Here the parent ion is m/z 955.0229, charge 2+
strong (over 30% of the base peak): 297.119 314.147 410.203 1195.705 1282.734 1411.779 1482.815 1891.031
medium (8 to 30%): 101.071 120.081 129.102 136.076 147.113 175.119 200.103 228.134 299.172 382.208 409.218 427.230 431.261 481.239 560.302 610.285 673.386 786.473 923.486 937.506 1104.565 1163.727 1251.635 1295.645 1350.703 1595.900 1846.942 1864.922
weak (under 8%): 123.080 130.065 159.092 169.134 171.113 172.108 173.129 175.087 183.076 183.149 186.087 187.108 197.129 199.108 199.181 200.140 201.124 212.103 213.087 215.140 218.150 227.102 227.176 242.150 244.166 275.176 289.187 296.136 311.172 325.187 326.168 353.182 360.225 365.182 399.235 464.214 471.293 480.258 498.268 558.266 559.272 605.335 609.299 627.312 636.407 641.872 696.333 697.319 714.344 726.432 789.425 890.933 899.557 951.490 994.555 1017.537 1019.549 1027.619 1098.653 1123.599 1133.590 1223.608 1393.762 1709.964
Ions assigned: 147.113 is y1+ +K, 218.150 is y2+ +A, 289.187 is y3+ +A, 360.225 is y4+ +A, 431.261 is y5+ +A, 560.302 is y6+ +E, 673.386 is y7+ +L, 786.473 is y8+ +L, 899.557 is y9+ +L, 1027.619 is y10+ +Q, 1098.653 is y11+ +A, 1195.705 is y12+ +P, 1282.734 is y13+ +S, 641.872 is y13++, 1411.779 is y14+ +E, 1482.815 is y15+ +A, 1595.900 is y16+ +L, 200.103 is b2+ +QA, 314.147 is b3+ +N, 427.230 is b4+ +L, 498.268 is b5+ +A, 627.312 is b6+ +E, 714.344 is b7+ +S, 129.102 is y1-H2O+, 200.140 is y2-H2O+, 201.124 is y2-NH3+, 1393.762 is y14-H2O+, 183.076 is b2-NH3+, 296.136 is b3-H2O+, 297.119 is b3-NH3+, 409.218 is b4-H2O+, 410.203 is b4-NH3+, 480.258 is b5-H2O+, 481.239 is b5-NH3+, 609.299 is b6-H2O+, 610.285 is b6-NH3+, 696.333 is b7-H2O+, 697.319 is b7-NH3+, 101.071 is a1+, 172.108 is a2+, 399.235 is a4+, 186.087 is internal AN, 199.181 is internal LL-CO, 227.176 is internal LL, 228.134 is internal NL, 242.150 is internal QL, 299.172 is internal ANL, 636.407 is internal PAQLLL
Best hit: QANLAESPAQLLLEAAAAK
ID confidence: very strong
Modified residues: none; Calculated monoisotopic mass: 1908.0316 Da; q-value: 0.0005; Precursor neutral mass: 1908.031 Da; Residues whose order the peaks leave open: Q1-A2

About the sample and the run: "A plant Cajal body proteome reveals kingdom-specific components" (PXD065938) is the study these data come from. The specimen is from Nicotiana benthamiana. The sample: material: leaf nuclear fractions and isolated Cajal bodies; extract: fluorescence-activated sorted nuclei and particles, crosslink reversed; method: label-free, Orbitrap Exploris 480, top20 HCD; pooled peak list. Protein digestion was performed with trypsin. The peak lists were processed by MaxQuant, which moves fragments of known charge to their 1+ m/z.